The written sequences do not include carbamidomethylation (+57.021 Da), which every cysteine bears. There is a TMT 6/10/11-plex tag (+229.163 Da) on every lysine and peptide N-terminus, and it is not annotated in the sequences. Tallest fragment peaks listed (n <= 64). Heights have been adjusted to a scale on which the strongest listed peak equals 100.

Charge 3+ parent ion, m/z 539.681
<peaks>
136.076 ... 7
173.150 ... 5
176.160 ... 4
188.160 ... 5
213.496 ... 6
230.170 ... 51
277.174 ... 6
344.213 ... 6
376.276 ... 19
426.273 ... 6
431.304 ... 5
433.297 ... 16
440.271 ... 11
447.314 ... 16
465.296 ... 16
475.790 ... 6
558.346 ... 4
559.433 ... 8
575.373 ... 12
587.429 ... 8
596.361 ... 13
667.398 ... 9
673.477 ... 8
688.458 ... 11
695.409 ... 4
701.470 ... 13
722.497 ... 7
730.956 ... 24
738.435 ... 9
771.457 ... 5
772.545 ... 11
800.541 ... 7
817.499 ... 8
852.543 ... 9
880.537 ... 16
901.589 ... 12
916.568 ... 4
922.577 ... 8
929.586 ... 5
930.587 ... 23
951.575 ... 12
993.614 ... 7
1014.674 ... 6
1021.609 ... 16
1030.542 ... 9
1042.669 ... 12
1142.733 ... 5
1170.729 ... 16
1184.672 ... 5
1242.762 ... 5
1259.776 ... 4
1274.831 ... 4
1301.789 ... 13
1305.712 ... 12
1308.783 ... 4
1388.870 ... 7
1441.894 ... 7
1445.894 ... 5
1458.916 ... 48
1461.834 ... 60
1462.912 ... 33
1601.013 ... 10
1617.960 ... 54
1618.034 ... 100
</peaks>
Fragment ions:
y1 +K: 376.276
y2 +A: 447.314
y3 +Q: 575.373
y4 +L: 688.458
y5 +E: 817.499
y6 +V: 916.568
b1 +N: 344.213
b2 +K: 701.470
b3 +V: 800.541
b4 +E: 929.586
b4^2+: 465.296
b5 +L: 1042.669
b6 +Q: 1170.729
y3-17: 558.346
a2: 673.477
a3: 772.545
a4: 901.589
a5: 1014.674
a6: 1142.733
tag ion: 230.170
Assignment: NKVELQAK, 0.99
Molecular formula: C64[13C]12H132N15[15N]3O19
Peptide ends: one end was not made by the enzyme

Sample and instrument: Sample organism: Homo sapiens. Proteins were cut into peptides with trypsin. Note that the instrument was Q Exactive HF-X. The software merged each recognised isotope cluster into one peak at charge 1.